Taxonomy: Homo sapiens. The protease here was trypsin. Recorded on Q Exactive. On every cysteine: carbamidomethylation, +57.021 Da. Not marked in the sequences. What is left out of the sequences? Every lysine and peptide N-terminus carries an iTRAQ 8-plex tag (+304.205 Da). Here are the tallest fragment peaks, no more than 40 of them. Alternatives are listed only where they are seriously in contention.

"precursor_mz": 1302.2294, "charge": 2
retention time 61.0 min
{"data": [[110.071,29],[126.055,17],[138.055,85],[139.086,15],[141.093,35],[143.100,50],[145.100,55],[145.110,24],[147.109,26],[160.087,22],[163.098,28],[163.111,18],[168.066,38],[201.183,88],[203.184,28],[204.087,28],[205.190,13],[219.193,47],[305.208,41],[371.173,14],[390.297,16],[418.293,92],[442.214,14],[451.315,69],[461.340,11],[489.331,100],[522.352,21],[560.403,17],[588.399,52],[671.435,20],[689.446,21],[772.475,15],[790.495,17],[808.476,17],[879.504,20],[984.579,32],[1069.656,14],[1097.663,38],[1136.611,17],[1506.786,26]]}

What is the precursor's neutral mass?
2602.444 Da. Working: subtract the proton mass 1.00728 from the m/z, then multiply by 2.

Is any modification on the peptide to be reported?
The answer is no.

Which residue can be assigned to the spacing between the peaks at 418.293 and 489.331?
The residue mass of alanine (A) is 71.037, which matches the gap of 71.038.

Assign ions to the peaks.
* 110.071 = imm(H)
* 305.208 = intact tag
* 371.173 = internal LPC
* 390.297 = a1
* 418.293 = b1
* 451.315 = y1
* 461.340 = a2
* 489.331 = b2
* 522.352 = y2
* 560.403 = a3
* 588.399 = b3
* 671.435 = b4-H2O
* 689.446 = b4
* 772.475 = b5-H2O
* 790.495 = b5
* 808.476 = y5
* 879.504 = y6
* 984.579 = b7
* 1069.656 = a8
* 1097.663 = b8
* 1136.611 = y8
* 1506.786 = y11

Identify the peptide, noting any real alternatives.
LAVTTHGLPCLAWASAQAK [firm, 99%]

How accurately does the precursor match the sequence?
The deviation from the calculated m/z of 1302.2330 is -2.8 ppm.

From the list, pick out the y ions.
y1, y2, y5, y6, y8 and y11.